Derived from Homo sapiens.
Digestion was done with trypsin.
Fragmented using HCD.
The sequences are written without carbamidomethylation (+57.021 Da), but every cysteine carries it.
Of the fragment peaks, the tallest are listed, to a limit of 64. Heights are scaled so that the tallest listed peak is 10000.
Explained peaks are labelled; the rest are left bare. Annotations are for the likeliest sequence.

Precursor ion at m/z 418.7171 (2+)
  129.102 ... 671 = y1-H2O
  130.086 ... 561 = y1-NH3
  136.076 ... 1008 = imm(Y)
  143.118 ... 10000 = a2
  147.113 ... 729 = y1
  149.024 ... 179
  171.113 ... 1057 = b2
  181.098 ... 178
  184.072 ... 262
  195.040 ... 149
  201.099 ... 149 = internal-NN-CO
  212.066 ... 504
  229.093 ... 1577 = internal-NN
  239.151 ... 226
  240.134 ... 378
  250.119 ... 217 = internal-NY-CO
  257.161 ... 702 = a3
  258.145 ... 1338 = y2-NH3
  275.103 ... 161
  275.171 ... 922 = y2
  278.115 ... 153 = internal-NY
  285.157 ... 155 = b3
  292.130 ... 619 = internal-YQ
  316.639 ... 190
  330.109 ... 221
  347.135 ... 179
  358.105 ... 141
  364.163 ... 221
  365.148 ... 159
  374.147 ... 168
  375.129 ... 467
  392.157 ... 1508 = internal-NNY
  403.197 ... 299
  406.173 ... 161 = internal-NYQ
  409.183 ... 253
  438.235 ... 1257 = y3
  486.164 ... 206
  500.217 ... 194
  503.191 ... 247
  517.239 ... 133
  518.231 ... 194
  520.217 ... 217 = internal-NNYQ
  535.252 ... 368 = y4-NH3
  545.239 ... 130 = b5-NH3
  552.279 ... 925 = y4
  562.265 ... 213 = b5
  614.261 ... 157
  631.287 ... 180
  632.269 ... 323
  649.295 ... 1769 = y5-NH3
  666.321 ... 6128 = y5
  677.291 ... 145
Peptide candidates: {"GINNYQK": "99%"}
Mods: none
Elemental formula: C36H57N11O12
Mass error: +1.0 ppm
Share of listed intensity explained: 84%
Backbone bonds with an ion: 5 of 6
Protein's organism: Homo sapiens
Measured neutral mass: 835.420 Da
Residues whose order the peaks leave open: G1-I2